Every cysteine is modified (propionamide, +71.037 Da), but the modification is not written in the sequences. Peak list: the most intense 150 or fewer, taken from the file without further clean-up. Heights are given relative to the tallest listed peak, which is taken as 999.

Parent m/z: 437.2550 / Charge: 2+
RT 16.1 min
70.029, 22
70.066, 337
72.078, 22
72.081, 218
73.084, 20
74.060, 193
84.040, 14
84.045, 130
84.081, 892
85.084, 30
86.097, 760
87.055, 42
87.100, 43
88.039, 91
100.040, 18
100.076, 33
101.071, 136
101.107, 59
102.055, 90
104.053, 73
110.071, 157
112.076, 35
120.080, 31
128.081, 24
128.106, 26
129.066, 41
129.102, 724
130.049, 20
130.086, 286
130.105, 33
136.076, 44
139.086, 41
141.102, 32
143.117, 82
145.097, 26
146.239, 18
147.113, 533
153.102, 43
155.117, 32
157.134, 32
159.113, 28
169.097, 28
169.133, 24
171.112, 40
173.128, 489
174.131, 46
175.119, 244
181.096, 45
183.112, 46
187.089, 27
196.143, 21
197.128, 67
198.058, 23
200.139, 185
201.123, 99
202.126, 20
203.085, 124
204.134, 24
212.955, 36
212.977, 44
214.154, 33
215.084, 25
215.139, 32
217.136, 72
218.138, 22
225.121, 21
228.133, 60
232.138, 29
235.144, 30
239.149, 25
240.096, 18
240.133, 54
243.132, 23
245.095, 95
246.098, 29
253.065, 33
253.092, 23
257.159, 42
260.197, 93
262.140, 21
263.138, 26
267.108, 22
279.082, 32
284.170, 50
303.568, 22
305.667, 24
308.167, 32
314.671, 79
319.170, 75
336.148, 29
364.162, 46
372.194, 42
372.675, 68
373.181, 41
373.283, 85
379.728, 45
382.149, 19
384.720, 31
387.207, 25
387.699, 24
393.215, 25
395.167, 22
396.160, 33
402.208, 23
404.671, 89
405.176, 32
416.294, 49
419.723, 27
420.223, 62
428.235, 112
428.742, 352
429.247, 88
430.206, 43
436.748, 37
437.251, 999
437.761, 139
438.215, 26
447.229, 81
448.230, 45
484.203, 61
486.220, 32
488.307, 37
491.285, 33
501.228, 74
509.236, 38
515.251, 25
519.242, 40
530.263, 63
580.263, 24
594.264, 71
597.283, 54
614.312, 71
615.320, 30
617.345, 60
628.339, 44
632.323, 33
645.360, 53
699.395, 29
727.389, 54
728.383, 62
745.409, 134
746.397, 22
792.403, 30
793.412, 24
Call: KQEDLLK (prob. 99%)
Elemental formula: C38H68N10O13
Calculated mass: 872.4967 Da
Error: -1.5 ppm
Intensity explained: 51%
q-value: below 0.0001
Ions assigned: 84.045 imm(E-H2O); 84.081 imm(K-NH3); 85.084 imm(K-NH3)+i; 86.097 imm(L/I); 87.100 imm(L/I)+i; 88.039 imm(D); 101.071 imm(Q); 101.107 a1; 102.055 imm(E); 129.102 y1-H2O; 130.086 y1-NH3; 130.105 y1-H2O+i; 147.113 y1; 239.149 b2-H2O; 240.133 b2-NH3; 257.159 b2; 260.197 y2; 373.283 y3; 428.742 prec-NH3²⁺; 429.247 prec-NH3²⁺+i; 437.251 prec²⁺; 484.203 b4-NH3; 486.220 int(QEDL); 488.307 y4; 501.228 b4; 597.283 b5-NH3; 614.312 b5; 615.320 b5+i; 617.345 y5; 727.389 b6; 728.383 y6-NH3; 745.409 y6

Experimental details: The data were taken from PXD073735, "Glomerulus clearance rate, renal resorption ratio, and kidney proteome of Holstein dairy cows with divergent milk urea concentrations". Sample from Bos taurus. Sample details: strain: German Holstein; material: kidney cortex and medulla; medium: total mixed ration, 15% crude protein. Protease for the digest: trypsin. The mass spectrometer was Q Exactive HF.